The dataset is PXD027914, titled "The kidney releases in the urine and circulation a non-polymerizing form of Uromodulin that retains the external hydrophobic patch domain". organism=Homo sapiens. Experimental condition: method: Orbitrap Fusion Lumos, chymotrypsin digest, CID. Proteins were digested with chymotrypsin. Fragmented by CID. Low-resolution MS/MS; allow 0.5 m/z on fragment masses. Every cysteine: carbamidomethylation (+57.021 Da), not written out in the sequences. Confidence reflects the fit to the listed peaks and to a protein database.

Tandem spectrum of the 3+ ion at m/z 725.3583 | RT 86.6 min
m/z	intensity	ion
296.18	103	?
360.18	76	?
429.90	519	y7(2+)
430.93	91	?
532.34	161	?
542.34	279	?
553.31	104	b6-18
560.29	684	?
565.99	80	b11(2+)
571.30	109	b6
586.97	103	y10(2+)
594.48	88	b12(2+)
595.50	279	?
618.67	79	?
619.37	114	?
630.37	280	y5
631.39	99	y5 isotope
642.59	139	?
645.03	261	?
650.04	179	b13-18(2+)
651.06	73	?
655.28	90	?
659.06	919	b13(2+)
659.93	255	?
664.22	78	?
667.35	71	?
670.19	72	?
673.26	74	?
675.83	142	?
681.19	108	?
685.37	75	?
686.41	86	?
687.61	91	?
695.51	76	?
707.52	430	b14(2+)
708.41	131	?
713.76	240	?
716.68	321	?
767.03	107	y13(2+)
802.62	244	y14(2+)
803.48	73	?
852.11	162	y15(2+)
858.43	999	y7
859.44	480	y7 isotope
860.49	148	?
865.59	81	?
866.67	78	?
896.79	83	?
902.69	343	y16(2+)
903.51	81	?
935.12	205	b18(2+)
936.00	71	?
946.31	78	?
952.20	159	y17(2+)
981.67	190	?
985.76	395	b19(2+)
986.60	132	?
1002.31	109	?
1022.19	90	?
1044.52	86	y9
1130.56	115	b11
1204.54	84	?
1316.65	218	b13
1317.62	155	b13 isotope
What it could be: {"GDVVTVACEAKGEPMPKVTW": "almost certain, 99%"}
Formula: C95H152N24O30S2
Calculated mass: 2173.0548 Da
Precursor error: -0.8 ppm
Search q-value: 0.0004